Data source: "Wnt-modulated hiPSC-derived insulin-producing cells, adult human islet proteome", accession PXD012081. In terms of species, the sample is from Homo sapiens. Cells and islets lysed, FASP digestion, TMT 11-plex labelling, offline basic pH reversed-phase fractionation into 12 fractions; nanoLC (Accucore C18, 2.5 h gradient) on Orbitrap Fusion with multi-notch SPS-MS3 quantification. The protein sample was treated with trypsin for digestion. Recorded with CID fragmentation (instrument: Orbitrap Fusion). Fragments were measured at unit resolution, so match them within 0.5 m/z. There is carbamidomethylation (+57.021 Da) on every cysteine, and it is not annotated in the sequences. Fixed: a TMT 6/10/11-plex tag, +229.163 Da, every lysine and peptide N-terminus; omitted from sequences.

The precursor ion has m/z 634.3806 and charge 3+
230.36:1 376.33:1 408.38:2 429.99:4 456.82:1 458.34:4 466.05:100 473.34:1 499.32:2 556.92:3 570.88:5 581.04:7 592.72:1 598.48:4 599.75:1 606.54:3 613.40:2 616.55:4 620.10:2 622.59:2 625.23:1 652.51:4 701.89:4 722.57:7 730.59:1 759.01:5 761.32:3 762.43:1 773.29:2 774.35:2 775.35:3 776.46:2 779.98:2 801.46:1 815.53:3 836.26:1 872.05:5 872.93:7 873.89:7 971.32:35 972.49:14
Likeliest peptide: LDKDPIYVGGLPR
Probability correct: 0.99
Backbone bonds with an ion: 7 of 12; Protein match: Laminin subunit alpha-1 (LAMA1, P25391); Position in protein: 2429-2441; Observed mass: 1900.120 Da; Stretches of unproven order: K3-D4, P5-I6, L11-R13
Peak assignments:
466.05,b4++
971.32,y9
972.49,y9 isotope
722.57,y11++
759.01,b10++
570.88,b6++
458.34,b2
598.48,y6
701.89,b8++
652.51,b7++
761.32,y7
779.98,y12++
762.43,y7 isotope